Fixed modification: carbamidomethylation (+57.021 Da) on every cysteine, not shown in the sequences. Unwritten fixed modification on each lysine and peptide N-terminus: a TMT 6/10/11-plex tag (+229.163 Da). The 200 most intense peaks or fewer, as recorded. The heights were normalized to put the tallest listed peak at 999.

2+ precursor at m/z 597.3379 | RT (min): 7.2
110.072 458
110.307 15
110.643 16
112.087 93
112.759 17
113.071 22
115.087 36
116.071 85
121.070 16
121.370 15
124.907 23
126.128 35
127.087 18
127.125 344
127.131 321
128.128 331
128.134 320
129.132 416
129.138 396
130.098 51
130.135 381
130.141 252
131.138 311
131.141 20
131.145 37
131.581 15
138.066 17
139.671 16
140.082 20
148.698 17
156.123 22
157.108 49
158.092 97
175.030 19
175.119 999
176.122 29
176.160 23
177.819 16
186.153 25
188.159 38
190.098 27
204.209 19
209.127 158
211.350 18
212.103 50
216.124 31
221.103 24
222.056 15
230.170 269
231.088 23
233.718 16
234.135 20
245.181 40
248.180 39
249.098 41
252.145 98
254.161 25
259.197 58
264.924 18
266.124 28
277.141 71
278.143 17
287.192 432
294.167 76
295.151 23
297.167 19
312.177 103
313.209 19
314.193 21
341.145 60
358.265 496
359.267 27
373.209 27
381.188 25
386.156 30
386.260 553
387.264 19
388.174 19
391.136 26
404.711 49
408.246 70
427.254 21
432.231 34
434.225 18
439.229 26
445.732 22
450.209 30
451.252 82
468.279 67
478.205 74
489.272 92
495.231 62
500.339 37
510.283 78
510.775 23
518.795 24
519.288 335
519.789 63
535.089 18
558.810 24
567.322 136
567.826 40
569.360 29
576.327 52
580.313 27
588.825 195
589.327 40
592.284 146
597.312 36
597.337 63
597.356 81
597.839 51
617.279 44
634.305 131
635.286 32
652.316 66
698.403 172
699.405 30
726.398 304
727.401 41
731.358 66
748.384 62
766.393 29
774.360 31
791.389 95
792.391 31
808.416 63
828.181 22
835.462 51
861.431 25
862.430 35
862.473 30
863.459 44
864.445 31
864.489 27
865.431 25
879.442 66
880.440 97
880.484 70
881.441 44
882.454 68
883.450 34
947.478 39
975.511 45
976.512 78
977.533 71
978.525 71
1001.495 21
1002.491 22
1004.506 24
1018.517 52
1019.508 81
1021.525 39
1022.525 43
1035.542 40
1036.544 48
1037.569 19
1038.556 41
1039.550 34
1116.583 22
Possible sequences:
1) GVPNEHRR, 0.80
Explained peaks: 175.12 = y1, 468.28 = y3, 808.42 = y6, 404.71 = y6++, 287.19 = b1, 386.26 = b2, 726.40 = b5, 863.46 = b6, 432.23 = b6++, 510.28 = b7++, 157.11 = y1-H2O, 158.09 = y1-NH3, 313.21 = y2-H2O, 314.19 = y2-NH3, 451.25 = y3-NH3, 791.39 = y6-NH3, 445.73 = y7-NH3++, 259.20 = a1, 358.27 = a2, 698.40 = a5, 835.46 = a6, 588.83 = precursor-NH3++, 597.34 = precursor++, 212.10 = int(PN), 294.17 = int(HR), 341.15 = int(PNE), 478.21 = int(PNEH), 634.31 = int(PNEHR), 110.07 = Imm-H, 112.09 = Imm-R-NH3, 230.17 = cleaved tag, 126.13 = tag reporter, 127.13 = tag reporter, 127.13 = tag reporter, 128.13 = tag reporter, 128.13 = tag reporter, 129.13 = tag reporter, 129.14 = tag reporter, 130.14 = tag reporter, 130.14 = tag reporter, 131.14 = tag reporter, 131.14 = tag reporter, 131.15 = tag reporter, 176.12 = y1 iso1, 359.27 = a2 iso1, 387.26 = b2 iso1, 589.33 = precursor-NH3++ iso1, 597.84 = precursor++ iso1, 699.41 = a5 iso1, 727.40 = b5 iso1, 792.39 = y6-NH3 iso1

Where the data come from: The sample comes from Homo sapiens. Conditions of this sample: run type: fraction series; material: cells; fraction: 2. The peptides come from proteins digested with trypsin. Tandem mass spectra were obtained on Q Exactive HF by means of HCD fragmentation.